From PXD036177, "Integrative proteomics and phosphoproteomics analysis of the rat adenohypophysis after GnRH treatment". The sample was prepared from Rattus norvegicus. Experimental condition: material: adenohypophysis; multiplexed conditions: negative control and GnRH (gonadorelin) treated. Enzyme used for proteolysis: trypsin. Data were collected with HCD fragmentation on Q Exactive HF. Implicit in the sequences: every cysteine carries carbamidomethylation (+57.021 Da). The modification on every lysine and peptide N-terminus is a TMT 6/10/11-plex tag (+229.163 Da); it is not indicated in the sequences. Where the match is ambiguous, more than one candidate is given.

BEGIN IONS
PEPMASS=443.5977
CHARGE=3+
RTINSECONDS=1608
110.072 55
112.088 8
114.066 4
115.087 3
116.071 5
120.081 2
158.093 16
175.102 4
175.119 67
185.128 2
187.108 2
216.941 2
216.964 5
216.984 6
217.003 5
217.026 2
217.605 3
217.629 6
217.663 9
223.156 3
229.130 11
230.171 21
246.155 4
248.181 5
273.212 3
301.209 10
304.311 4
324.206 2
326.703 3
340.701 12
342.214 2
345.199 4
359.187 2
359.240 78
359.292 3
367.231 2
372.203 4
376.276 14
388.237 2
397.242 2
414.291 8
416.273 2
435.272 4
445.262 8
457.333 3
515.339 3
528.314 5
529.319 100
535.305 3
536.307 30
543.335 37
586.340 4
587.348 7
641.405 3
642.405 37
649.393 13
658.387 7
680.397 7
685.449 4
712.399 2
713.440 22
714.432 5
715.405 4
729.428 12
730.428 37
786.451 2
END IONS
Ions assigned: {"y1": 376.276, "y2": 536.307, "y3": 649.393, "y4": 786.451, "b1": 345.199, "b3": 543.335, "b4": 680.397, "b4++": 340.701, "b5++": 397.242, "b5-H2O++": 388.237, "a2": 416.273, "a3": 515.339, "immonium H": 110.072, "intact tag": 230.171}
Shortlist:
#1 DVVHLCK, 0.95
PTMs: only the fixed ones; Chemical formula: C53[13C]8H103N13[15N]2O15S; Calculated mass: 1327.7688 Da; Backbone bonds with an ion: 5 of 6; Source protein: Threonine synthase-like 2 (Thnsl2, Q5M7T9); Taxon: Rattus norvegicus